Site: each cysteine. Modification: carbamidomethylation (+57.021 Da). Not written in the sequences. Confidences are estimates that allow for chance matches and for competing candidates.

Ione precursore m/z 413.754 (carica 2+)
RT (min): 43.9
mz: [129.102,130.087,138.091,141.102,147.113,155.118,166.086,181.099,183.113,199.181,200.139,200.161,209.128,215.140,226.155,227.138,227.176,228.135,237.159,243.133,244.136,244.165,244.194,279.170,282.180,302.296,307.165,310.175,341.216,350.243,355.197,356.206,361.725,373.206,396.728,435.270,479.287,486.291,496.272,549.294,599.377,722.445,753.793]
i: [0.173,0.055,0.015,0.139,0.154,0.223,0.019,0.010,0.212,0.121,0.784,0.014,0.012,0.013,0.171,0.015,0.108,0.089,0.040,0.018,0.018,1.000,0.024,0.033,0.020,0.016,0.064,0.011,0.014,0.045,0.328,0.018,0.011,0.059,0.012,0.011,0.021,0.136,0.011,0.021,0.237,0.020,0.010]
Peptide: NILLEPK - firm, 99%
Modified residues: none
Elemental formula: C38H67N9O11
Monoisotopic mass: 825.4960 Da
Intensity explained: 77%
Cleavages seen: 5 of 6
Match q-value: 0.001
Precursor neutral mass: 825.493 Da
Order not fixed by the main ion series: N1-I2
Ion assignments: 129.102 y1-18; 130.087 y1-17; 147.113 y1; 199.181 int. IL-28; 200.139 a2; 215.140 int. LE-28; 226.155 y2-18; 227.138 y2-17; 227.176 int. IL; 228.135 b2; 243.133 int. LE; 244.165 y2; 341.216 b3; 355.197 y3-18; 373.206 y3; 486.291 y4; 599.377 y5

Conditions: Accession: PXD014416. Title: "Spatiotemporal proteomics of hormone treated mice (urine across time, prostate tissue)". Source species: Mus musculus. Sample details: material: urine; treatment: untreated (before hormone pellet); time: 0 weeks. Protease: trypsin. Recorded with HCD fragmentation (instrument: Q Exactive).